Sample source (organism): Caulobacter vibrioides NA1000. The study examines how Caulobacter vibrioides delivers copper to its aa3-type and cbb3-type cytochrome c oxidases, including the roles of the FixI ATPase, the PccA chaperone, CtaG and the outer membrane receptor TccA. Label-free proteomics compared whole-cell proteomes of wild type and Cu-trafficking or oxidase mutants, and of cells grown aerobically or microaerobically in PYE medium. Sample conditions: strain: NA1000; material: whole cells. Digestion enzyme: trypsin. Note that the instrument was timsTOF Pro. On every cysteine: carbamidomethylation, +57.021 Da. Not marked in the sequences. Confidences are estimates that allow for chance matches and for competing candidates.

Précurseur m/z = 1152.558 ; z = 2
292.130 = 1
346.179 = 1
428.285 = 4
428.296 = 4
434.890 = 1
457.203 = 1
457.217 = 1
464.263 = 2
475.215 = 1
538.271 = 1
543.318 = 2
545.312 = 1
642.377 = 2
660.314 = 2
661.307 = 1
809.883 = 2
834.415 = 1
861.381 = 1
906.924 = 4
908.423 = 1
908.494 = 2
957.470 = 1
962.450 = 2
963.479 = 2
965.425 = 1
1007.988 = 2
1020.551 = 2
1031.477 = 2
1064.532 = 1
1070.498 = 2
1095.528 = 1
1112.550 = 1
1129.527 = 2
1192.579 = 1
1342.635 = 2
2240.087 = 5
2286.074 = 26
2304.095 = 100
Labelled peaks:
428.285  y4
543.318  y5 +D
642.377  y6 +V
908.494  y8 +EH
1112.550  y10 +GM[+15.9949]
1342.635  y12 +TE
906.924  y16(2+)
292.130  b2 +QY
1192.579  b10
1095.528  y10-NH3
475.215  b4-NH3
660.314  b5-H2O
661.307  b5-NH3
965.425  b17-H2O(2+)
1070.498  b19-H2O(2+)
2304.095  p
Best hit: QYTVWGQVTEGM[+15.9949]EHVDALPK 0.90
Modifications: oxidation on M12 | Chemical formula: C102H154N26O33S | Share of listed intensity explained: 67% | Bonds covered: 8 of 19 | Protein: Peptidyl-prolyl cis-trans isomerase (CCNA_01655, A0A0H3C7Y1) | Position in protein: 117-136 | Residues whose order the peaks leave open: Q1-Y2, T3-V4, W5-V8, T9-E10, G11-M12, E13-H14, A17-K20